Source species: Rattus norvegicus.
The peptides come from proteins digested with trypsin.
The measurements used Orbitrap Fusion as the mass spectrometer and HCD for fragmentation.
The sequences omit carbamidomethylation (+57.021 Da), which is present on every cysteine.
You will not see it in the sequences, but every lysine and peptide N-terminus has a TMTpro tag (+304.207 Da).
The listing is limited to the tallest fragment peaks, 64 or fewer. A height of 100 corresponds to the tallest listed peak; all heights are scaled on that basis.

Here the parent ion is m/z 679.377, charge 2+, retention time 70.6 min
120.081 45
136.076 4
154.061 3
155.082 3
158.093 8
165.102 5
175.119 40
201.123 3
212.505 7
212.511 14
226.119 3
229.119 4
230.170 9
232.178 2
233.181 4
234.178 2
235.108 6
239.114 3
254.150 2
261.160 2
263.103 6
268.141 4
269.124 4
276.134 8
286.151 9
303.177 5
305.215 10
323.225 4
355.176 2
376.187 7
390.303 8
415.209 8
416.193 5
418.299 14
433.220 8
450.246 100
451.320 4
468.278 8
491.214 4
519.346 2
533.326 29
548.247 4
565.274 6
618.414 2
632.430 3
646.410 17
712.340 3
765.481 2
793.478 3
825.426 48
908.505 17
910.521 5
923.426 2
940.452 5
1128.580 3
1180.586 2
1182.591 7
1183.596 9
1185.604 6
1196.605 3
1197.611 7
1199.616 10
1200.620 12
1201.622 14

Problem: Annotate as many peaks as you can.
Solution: y3 at 450.246, y6 at 825.426, imm. F at 120.081, y1 at 175.119, b2 at 533.326, b5 at 908.505, b3 at 646.410, b1 at 418.299, cleaved tag at 305.215, y2-NH3 at 286.151, int(FQ) at 276.134, y3-NH3 at 433.220, a1 at 390.303, y1-NH3 at 158.093, int(DLF) at 376.187, int(FD-CO) at 235.108, int(FD) at 263.103, y4 at 565.274, y7 at 940.452, y2 at 303.177, int(DL) at 229.119, int(DLFD) at 491.214, y4-NH3 at 548.247, int(DL-CO) at 201.123, y5 at 712.340, b4 at 793.478, a4 at 765.481, y7-NH3 at 923.426, int(LF) at 261.160, a3 at 618.414

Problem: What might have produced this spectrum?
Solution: IDLFDFQR
Match probability: 0.99

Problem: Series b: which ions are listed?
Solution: b1, b2, b3, b4 and b5.

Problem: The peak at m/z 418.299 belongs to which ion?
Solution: The peak at m/z 418.299 comes from b1, that is, the first residue (I), charge 1+.

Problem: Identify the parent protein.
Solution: F-box/LRR-repeat protein 20 (Fbxl20, Q9QZH7), residues 68 to 75.

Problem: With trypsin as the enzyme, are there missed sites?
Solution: Count: 0.